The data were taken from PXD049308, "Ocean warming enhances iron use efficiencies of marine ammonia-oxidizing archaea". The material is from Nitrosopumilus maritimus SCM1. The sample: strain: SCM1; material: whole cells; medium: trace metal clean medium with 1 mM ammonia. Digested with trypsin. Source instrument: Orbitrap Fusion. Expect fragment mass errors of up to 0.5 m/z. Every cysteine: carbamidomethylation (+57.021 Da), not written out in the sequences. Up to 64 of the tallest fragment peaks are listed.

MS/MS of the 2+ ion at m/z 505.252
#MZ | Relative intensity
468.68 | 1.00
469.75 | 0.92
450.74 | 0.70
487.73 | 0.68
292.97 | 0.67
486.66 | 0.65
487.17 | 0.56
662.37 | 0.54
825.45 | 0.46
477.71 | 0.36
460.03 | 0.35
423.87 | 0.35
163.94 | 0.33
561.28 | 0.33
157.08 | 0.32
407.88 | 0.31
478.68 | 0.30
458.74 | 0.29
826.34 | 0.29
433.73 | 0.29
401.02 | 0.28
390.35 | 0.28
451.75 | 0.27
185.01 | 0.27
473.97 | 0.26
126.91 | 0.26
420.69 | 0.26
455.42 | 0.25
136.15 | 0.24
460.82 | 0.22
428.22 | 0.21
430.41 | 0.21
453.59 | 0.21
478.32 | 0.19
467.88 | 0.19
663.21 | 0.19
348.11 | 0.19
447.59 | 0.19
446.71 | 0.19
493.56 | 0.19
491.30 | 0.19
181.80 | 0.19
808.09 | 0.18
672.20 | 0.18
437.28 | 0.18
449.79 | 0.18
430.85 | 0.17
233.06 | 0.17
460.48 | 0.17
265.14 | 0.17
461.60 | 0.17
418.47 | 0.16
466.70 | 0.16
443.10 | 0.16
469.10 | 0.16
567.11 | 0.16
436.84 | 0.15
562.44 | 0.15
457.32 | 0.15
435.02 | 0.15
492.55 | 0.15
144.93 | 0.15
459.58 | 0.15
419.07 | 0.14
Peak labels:
- 561.28: y6+
- 662.37: y7+
- 825.45: y8+
- 185.01: b2+
- 348.11: b3+
- 157.08: a2+
- 136.15: Imm-Y
- 562.44: y6+ iso1
- 663.21: y7+ iso1
- 826.34: y8+ iso1
Interpretation: SPYTASQGAK (strong)
Molecular formula: C43H68N12O16 | Calculated mass: 1008.4876 Da | Share of listed intensity explained: 16% | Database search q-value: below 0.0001 | Protein: Short-chain dehydrogenase/reductase SDR (Nmar_1043, A9A3K7) | Protein positions: 164-173 | Neutral mass: 1008.489 Da | Residues whose order the peaks leave open: S1-P2, A5-K10